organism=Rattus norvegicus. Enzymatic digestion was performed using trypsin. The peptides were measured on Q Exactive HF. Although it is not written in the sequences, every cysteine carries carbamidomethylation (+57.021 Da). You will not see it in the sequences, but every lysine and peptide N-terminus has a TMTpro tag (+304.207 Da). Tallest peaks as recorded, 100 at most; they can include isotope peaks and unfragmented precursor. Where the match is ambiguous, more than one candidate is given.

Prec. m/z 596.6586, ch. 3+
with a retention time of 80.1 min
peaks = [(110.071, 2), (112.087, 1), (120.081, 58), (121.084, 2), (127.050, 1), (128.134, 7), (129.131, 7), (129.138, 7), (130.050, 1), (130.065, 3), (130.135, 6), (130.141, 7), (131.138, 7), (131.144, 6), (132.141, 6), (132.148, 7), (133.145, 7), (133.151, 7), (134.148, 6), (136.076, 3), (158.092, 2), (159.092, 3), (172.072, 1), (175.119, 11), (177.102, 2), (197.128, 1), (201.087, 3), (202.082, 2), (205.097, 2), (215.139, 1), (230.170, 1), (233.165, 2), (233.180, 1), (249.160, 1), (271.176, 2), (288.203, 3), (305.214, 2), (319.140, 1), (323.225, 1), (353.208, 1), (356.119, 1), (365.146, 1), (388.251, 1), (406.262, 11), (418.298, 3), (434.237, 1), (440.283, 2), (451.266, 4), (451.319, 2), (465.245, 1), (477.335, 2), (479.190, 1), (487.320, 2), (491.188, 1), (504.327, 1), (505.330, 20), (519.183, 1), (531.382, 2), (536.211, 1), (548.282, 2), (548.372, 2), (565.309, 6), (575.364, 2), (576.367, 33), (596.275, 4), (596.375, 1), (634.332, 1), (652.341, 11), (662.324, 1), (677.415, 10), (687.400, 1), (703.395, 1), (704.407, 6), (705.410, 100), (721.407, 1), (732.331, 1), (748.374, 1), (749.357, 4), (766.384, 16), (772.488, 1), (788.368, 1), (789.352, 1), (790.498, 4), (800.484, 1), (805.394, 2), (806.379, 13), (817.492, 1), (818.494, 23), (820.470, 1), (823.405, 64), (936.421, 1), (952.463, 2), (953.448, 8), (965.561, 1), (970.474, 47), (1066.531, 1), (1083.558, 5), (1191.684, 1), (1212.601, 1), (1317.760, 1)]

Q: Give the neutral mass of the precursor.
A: 1786.954 Da, found by subtracting 1.00728 from the m/z and multiplying the difference by 3.

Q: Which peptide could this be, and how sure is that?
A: TVAEIFGNSNYLR
Chance of being right: 99%
Not ruled out: n/a

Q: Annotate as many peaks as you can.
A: 175.119 = y1, 288.203 = y2, 451.266 = y3, 565.309 = y4, 652.341 = y5, 766.384 = y6, 823.405 = y7, 970.474 = y8, 1083.558 = y9, 1212.601 = y10, 406.262 = b1, 505.330 = b2, 576.367 = b3, 705.410 = b4, 818.494 = b5, 965.561 = b6, 158.092 = y1-17, 271.176 = y2-17, 434.237 = y3-17, 548.282 = y4-17, 634.332 = y5-18, 748.374 = y6-18, 749.357 = y6-17, 805.394 = y7-18, 806.379 = y7-17, 952.463 = y8-18, 953.448 = y8-17, 1066.531 = y9-17, 487.320 = b2-18, 687.400 = b4-18, 800.484 = b5-18, 477.335 = a2, 548.372 = a3, 677.415 = a4, 790.498 = a5, 172.072 = int(GN), 177.102 = int(FG-28), 201.087 = int(AE), 202.082 = int(NS), 205.097 = int(FG), 319.140 = int(FGN), 365.146 = int(SNY), 479.190 = int(NSNY), 112.087 = immonium R-17, 120.081 = immonium F, 136.076 = immonium Y, 305.214 = whole tag, 128.134 = reporter, 129.131 = reporter, 129.138 = reporter, 130.135 = reporter, 130.141 = reporter, 131.138 = reporter, 131.144 = reporter, 132.141 = reporter, 132.148 = reporter, 133.145 = reporter, 133.151 = reporter, 134.148 = reporter, 121.084 = immonium F isotope

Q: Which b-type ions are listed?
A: b1, b2, b3, b4, b5 and b6.